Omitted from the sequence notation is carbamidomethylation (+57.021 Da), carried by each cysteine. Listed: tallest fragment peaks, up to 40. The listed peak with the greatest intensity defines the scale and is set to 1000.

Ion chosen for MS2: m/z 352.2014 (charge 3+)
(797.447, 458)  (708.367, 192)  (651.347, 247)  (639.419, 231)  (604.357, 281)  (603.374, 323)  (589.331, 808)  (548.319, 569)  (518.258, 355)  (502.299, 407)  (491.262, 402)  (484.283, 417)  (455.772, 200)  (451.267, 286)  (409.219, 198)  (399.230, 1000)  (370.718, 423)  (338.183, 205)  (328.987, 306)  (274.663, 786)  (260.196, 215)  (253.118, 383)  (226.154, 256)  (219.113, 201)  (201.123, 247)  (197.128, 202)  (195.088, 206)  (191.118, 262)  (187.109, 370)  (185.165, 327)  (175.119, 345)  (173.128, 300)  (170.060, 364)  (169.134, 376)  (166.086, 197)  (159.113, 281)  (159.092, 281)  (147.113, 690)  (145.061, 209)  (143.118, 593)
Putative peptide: SGIGHETLLK (very strong)
Chemical formula: C46H79N13O15
Mass error: +0.5 ppm
Bonds covered: 7 of 9
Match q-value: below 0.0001
Protein match: G patch domain-containing protein 11 (GPATCH11, Q2KI19)
Location: 108-117
Fragment annotation: 145.06 (b2+), 147.11 (y1+), 260.20 (y2+), 370.72 (y6++), 399.23 (y7++), 455.77 (y8++), 484.28 (y9++), 603.37 (y5+), 797.45 (y7+)

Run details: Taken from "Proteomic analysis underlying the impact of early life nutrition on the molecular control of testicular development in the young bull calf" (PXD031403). The sample analysed here came from Bos taurus. Experimental condition: material: testes parenchyma. Digest: trypsin. The peptide ions were fragmented by HCD; the mass spectrometer was Q Exactive.